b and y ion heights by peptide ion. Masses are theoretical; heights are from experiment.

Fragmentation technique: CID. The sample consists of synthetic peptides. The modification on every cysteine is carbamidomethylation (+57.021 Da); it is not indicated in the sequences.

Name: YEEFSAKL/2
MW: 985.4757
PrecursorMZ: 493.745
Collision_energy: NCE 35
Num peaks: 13
260.197 6 y2
293.113 54 b2
331.234 5 y3
418.266 15 y4
422.156 16 b3
428.198 16 b7(2+)
565.334 28 y5
569.224 6 b4
656.256 2 b5
694.377 100 y6
727.293 12 b6
823.420 9 y7
855.388 13 b7

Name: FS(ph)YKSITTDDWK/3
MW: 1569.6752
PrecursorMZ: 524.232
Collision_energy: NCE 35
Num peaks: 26
167.100 1 y2(2+)
282.127 1 y4(2+)
303.620 3 b4(2+)
315.074 8 b2
332.650 21 y5(2+)
333.192 100 y2
383.174 15 y6(2+)
403.678 5 b6(2+)
448.219 8 y3
454.202 15 b7(2+)
478.137 6 b3
483.232 8 y8(2+)
504.726 14 b8(2+)
547.280 4 y9(2+)
562.239 16 b9(2+)
563.246 26 y4
606.232 6 b4
619.753 94 b10(2+)
628.812 15 y10(2+)
664.294 46 y5
693.264 8 b5
712.792 10 b11(2+)
765.341 36 y6
806.348 9 b6
907.396 3 b7
965.457 1 y8

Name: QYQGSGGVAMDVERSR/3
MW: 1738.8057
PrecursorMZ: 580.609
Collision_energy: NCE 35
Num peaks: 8
482.237 6 y8(2+)
547.295 6 y4
560.282 10 y10(2+)
564.241 3 b5
588.793 39 y11(2+)
632.309 16 y12(2+)
660.820 100 y13(2+)
724.849 29 y14(2+)

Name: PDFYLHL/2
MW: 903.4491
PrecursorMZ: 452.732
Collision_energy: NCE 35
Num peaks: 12
213.087 35 b2
269.161 17 y2
346.692 1 y5(2+)
360.155 12 b3
382.245 12 y3
387.184 100 b6(2+)
523.219 6 b4
545.308 17 y4
636.303 20 b5
692.377 70 y5
773.362 7 b6
807.404 33 y6

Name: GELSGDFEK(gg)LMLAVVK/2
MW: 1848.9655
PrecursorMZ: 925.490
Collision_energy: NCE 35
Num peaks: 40
300.155 4 b3
345.250 15 y3
387.187 6 b4
416.287 27 y4
444.209 8 b5
508.320 7 y8(2+)
529.371 35 y5
539.246 4 b9(2+)
559.236 7 b6
572.842 5 y9(2+)
595.788 35 b10(2+)
646.376 6 y10(2+)
660.411 50 y6
661.308 20 b11(2+)
703.889 15 y11(2+)
706.304 15 b7
717.850 9 b12(2+)
732.400 27 y12(2+)
753.369 18 b13(2+)
773.495 54 y7
775.916 100 y13(2+)
802.903 15 b14(2+)
832.458 95 y14(2+)
835.347 18 b8
852.437 25 b15(2+)
896.979 28 y15(2+)
1015.633 33 y8
1077.485 19 b9
1144.676 24 y9
1190.569 13 b10
1291.744 38 y10
1321.609 24 b11
1406.771 10 y11
1434.693 27 b12
1463.793 28 y12
1505.730 25 b13
1550.825 19 y13
1604.799 29 b14
1663.909 1 y14
1703.867 10 b15

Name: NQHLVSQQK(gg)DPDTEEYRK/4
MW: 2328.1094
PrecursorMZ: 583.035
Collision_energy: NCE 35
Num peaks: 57
199.111 2 y4(3+)
233.642 2 y3(2+)
242.126 5 y5(3+)
243.109 5 b2
247.130 1 b4(2+)
275.808 3 y6(3+)
296.664 2 b5(2+)
298.164 3 y4(2+)
314.151 4 y7(3+)
340.180 2 b6(2+)
346.501 2 y8(3+)
380.168 7 b3
384.844 2 y9(3+)
393.207 2 b9(3+)
404.209 4 b7(2+)
413.209 44 y6(2+)
431.550 3 b10(3+)
463.901 5 b11(3+)
465.556 10 y10(3+)
466.277 12 y3
468.238 21 b8(2+)
470.722 6 y7(2+)
493.252 14 b4
502.243 25 b12(3+)
508.243 9 y11(3+)
519.249 91 y8(2+)
535.925 4 b13(3+)
550.929 23 y12(3+)
576.762 23 y9(2+)
589.307 3 b9(2+)
592.320 20 b5
595.320 13 y4
612.962 8 y14(3+)
621.954 3 b15(3+)
646.821 34 b10(2+)
650.657 7 y15(3+)
676.308 5 b16(3+)
679.352 9 b6
695.347 11 b11(2+)
696.343 100 y16(3+)
697.831 41 y10(2+)
724.362 14 y5
728.342 5 b17(3+)
739.029 6 y17(3+)
752.861 40 b12(2+)
761.860 15 y11(2+)
803.384 4 b13(2+)
807.411 6 b7
825.410 7 y6
825.890 6 y12(2+)
867.906 3 b14(2+)
869.406 12 y13(2+)
918.940 5 y14(2+)
932.427 1 b15(2+)
935.469 3 b8
975.482 1 y15(2+)
1037.490 8 y8

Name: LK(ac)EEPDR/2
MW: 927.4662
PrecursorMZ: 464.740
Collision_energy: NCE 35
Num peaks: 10
175.119 4 y1
284.197 43 b2
387.199 20 y3
408.198 19 y6(2+)
413.239 13 b3
516.241 18 y4
542.282 11 b4
645.284 100 y5
754.362 5 b6
815.389 4 y6

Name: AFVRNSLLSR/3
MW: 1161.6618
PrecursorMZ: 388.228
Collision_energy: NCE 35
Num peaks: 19
188.121 3 y3(2+)
219.113 14 b2
244.663 1 y4(2+)
262.151 11 y2
318.181 1 b3
338.182 4 b6(2+)
345.201 3 y6(2+)
375.235 56 y3
394.724 5 b7(2+)
423.251 5 y7(2+)
451.266 6 b8(2+)
472.785 100 y8(2+)
474.282 6 b4
488.319 3 y4
546.320 6 y9(2+)
588.325 1 b5
675.357 2 b6
689.394 4 y6
788.441 2 b7

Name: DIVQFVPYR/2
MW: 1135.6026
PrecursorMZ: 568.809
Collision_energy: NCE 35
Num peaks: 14
229.118 19 b2
328.187 21 b3
338.182 2 y2
405.219 8 y6(2+)
435.235 100 y3
454.753 52 y7(2+)
456.245 12 b4
511.295 2 y8(2+)
534.303 44 y4
603.314 29 b5
681.372 46 y5
702.382 65 b6
809.430 38 y6
908.499 15 y7

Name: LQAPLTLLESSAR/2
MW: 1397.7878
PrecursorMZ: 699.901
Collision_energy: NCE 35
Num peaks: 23
242.150 21 b2
246.156 2 y2
313.187 27 b3
333.188 3 y3
420.220 12 y4
495.285 2 y9(2+)
523.324 4 b5
543.811 13 y10(2+)
549.263 15 y5
579.330 61 y11(2+)
624.372 8 b6
643.359 4 y12(2+)
662.347 17 y6
737.456 8 b7
775.431 11 y7
850.540 8 b8
876.479 10 y8
979.582 7 b9
989.563 2 y9
1066.614 3 b10
1086.615 100 y10
1157.652 58 y11
1224.683 2 b12

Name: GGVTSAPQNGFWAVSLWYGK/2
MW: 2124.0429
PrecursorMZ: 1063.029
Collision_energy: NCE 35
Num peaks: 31
367.198 9 y3
473.235 10 b6
553.277 20 y4
666.361 6 y5
753.393 51 y6
812.390 3 b9
826.915 59 y14(2+)
852.461 14 y7
862.433 19 y15(2+)
869.411 2 b10
905.949 9 y16(2+)
923.499 20 y8
956.473 18 y17(2+)
1006.007 1 y18(2+)
1016.480 5 b11
1109.578 19 y9
1202.559 4 b12
1256.646 9 y10
1273.596 5 b13
1313.668 16 y11
1372.664 18 b14
1427.711 8 y12
1459.696 4 b15
1555.769 6 y13
1572.781 9 b16
1652.822 100 y14
1723.859 6 y15
1758.860 8 b17
1810.891 3 y16
1921.923 5 b18
1978.945 1 b19

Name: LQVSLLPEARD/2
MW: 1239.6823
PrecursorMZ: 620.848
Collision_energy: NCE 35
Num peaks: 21
242.150 19 b2
290.146 3 y2
341.218 10 b3
361.183 6 y3
407.227 1 y7(2+)
428.250 5 b4
490.226 4 y4
500.277 6 y9(2+)
541.334 26 b5
554.330 25 b10(2+)
564.306 16 y10(2+)
587.278 100 y5
654.419 39 b6
700.362 57 y6
751.471 2 b7
813.446 19 y7
880.514 4 b8
900.479 30 y8
951.551 3 b9
999.547 47 y9
1127.605 4 y10

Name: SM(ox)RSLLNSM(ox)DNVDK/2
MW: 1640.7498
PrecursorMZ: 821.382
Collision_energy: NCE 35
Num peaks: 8
475.251 100 y4
690.816 25 b12(2+)
704.376 50 b6
748.329 50 b13(2+)
777.866 25 y13(2+)
1167.513 75 b10
1380.625 25 b12
1495.652 50 b13

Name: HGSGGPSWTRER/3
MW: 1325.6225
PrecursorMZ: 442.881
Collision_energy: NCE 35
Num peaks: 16
175.119 8 y1
195.088 15 b2
282.120 2 b3
304.162 2 y2
374.198 3 y5(2+)
396.163 4 b5
434.191 4 b9(2+)
466.241 2 y7(2+)
494.752 2 y8(2+)
512.241 2 b10(2+)
523.262 14 y9(2+)
561.310 2 y4
566.778 71 y10(2+)
576.763 15 b11(2+)
580.247 4 b7
595.289 100 y11(2+)